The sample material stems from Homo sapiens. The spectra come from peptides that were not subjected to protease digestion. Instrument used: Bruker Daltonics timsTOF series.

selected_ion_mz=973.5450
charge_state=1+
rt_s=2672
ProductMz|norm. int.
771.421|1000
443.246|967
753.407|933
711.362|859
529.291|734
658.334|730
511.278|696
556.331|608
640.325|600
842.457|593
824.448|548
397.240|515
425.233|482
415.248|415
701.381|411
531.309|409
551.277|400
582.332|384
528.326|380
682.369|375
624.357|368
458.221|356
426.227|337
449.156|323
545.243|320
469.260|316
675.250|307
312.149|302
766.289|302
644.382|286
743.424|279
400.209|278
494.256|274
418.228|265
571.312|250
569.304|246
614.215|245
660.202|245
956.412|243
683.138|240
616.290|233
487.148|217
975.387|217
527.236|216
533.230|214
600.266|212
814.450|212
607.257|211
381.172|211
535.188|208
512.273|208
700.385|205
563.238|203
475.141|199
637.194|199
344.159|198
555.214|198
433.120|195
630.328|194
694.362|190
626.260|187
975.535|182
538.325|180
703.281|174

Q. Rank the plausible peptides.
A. LESIISGAAL
Probability correct: 99%

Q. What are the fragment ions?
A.
415.248 → a4
418.228 → y5
443.246 → b4
531.309 → y6
538.325 → b5-H2O
556.331 → b5
682.369 → b7-H2O
700.385 → b7
743.424 → a8
753.407 → b8-H2O
771.421 → b8
824.448 → b9-H2O
842.457 → b9

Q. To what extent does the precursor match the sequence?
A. Against the calculated m/z of 973.5564, the error is -11.7 ppm.

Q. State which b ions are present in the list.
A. b4, b5, b7, b8 and b9.